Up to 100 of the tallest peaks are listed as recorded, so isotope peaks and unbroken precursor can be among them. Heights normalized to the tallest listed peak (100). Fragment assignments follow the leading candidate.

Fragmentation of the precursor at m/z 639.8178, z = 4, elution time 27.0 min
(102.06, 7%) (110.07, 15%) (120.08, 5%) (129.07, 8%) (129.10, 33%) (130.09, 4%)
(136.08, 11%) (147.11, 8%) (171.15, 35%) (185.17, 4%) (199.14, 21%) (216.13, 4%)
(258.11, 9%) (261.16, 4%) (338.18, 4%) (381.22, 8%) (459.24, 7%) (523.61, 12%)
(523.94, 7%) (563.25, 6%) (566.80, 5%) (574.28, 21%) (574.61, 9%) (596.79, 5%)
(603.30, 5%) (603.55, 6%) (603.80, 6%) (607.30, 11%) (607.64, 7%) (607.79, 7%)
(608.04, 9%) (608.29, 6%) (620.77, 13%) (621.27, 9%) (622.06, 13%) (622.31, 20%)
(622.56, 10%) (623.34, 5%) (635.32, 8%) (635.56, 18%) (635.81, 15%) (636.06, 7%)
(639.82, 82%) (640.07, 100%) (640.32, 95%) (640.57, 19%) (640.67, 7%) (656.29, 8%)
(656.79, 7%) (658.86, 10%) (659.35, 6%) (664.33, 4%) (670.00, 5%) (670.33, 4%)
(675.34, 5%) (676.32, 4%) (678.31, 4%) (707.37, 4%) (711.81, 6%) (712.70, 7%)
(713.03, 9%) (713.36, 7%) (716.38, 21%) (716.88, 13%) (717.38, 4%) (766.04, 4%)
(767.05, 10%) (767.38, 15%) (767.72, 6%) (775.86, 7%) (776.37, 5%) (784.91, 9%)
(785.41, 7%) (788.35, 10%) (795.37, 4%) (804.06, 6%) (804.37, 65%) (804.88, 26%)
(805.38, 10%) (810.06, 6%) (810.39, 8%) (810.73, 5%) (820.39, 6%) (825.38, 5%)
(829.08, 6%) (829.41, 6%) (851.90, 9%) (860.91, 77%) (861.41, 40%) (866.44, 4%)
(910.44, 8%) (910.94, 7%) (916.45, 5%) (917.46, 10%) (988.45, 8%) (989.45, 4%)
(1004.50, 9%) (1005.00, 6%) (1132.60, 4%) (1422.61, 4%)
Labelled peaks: parent++++ isotope = 640.07, parent++++ 2nd isotope = 640.32, parent++++ = 639.82, y1-H2O = 129.10, y12++ = 716.38, y20++++ isotope = 622.31, parent++++ 3rd isotope = 640.57, parent-NH3++++ = 635.56, y18+++ isotope = 767.38, parent-NH3++++ isotope = 635.81, Imm-H = 110.07, b10++ = 620.77, y20++++ = 622.06, y12++ isotope = 716.88, y13+++ = 523.61, Imm-Y = 136.08, y20++++ 2nd isotope = 622.56, y7 = 917.46, y18+++ = 767.05, y11++ = 658.86, b10++ isotope = 621.27, y16++ = 1004.50, y17+++ isotope = 713.03, b3 = 258.11, y13++ = 784.91, y1 = 147.11, b8 = 988.45, b2 = 129.07, b11++ = 656.29, parent-H2O++++ = 635.32, y19+++ isotope = 810.39, y13+++ isotope = 523.94, y7++ = 459.24, y17+++ = 712.70, parent-NH3++++ 2nd isotope = 636.06, Imm-E = 102.06, y13++ isotope = 785.41, b11++ isotope = 656.79, y18+++ 2nd isotope = 767.72, y16++ isotope = 1005.00, b9++ = 563.25, y19+++ = 810.06, b14++ = 820.39, y20+++ = 829.08, y5 = 675.34, y19+++ 2nd isotope = 810.73, b7 = 825.38, y9++ = 566.80, Imm-F = 120.08, y16+++ = 670.00, y10++ = 623.34, y12-H2O++ = 707.37, y16+++ isotope = 670.33, y12++ 2nd isotope = 717.38, b8 isotope = 989.45, int SK = 216.13, y9 = 1132.60, y1-NH3 = 130.09, y5++ = 338.18, y14++ = 866.44, b19+++ = 766.04, y2 = 261.16, b6 = 678.31
Rank 1: AGEYKEFYHDAISKIEERENK (confidence 99%)
Chemical formula: C113H170N30O38
Monoisotopic mass: 2555.2292 Da
Matched intensity: 62%
Bond coverage: 16 of 20
From protein: Uncharacterized protein (MMP0182, Q6M0T6)
Protein positions: 38-58
Protein's organism: Methanococcus maripaludis
Observed mass: 2555.242 Da

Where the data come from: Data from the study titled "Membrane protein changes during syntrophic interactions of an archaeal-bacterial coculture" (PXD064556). The study's record names Nitratidesulfovibrio vulgaris str. Hildenborough and Methanococcus maripaludis S2. The sample: treatment: monoculture; material: whole cells; medium: CCMA medium, anaerobic, 37 °C; time: stationary phase. The proteins had been digested by trypsin. Note that the data were acquired on Orbitrap Exploris 480 with HCD fragmentation.